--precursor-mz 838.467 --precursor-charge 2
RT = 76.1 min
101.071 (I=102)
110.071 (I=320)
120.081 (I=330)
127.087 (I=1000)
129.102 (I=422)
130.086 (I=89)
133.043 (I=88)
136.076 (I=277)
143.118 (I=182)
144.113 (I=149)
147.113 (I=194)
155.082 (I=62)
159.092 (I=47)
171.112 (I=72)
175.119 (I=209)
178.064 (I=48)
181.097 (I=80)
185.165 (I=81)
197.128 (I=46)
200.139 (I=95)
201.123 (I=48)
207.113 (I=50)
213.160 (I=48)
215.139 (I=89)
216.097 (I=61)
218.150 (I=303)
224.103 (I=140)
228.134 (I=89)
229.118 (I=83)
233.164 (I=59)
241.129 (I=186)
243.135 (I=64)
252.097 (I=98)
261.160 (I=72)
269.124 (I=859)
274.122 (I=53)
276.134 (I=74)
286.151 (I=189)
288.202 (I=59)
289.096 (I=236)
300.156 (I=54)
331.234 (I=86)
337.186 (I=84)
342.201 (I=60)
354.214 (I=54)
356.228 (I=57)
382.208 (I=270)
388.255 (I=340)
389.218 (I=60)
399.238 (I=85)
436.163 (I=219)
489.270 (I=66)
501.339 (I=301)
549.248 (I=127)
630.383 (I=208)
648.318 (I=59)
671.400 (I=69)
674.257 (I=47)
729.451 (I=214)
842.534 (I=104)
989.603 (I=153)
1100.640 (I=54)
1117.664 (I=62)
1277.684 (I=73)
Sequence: (+43.01)-KNIC(+57.02)QFLVEIGLAK
Confidence: 0.98
Mods: carbamylation on the N-terminus and carbamidomethylation on C4
Calculated mass: 1674.9127 Da
Intensity explained: 68%
Cleavages seen: 12 of 13
Stretches of unproven order: K1-N2
Ions assigned: y1 = 147.113, y2 = 218.150, y3 = 331.234, y4 = 388.255, y5 = 501.339, y6 = 630.383, y7 = 729.451, y8 = 842.534, y9 = 989.603, y10 = 1117.664, y11 = 1277.684, b2 = 286.151, b3 = 399.238, y1-18 = 129.102, y1-17 = 130.086, y2-18 = 200.139, y2-17 = 201.123, y10-17 = 1100.640, b2-17 = 269.124, b3-17 = 382.208, a1 = 144.113, IG-28 internal = 143.118, IG internal = 171.112, LV-28 internal = 185.165, LV internal = 213.160, EI-28 internal = 215.139, NI internal = 228.134, VE internal = 229.118, FL-28 internal = 233.164, EI internal = 243.135, FL internal = 261.160, IC(+57.02) internal = 274.122, QF internal = 276.134, C(+57.02)Q internal = 289.096, EIG internal = 300.156, LVE internal = 342.201, QFL internal = 389.218, C(+57.02)QF internal = 436.163, FLVE internal = 489.270, IC(+57.02)QF internal = 549.248, imm. Q = 101.071, imm. F = 120.081, imm. C(cam) = 133.043

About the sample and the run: The analysed material came from Homo sapiens. The sample was digested using trypsin. Fragmentation | HCD.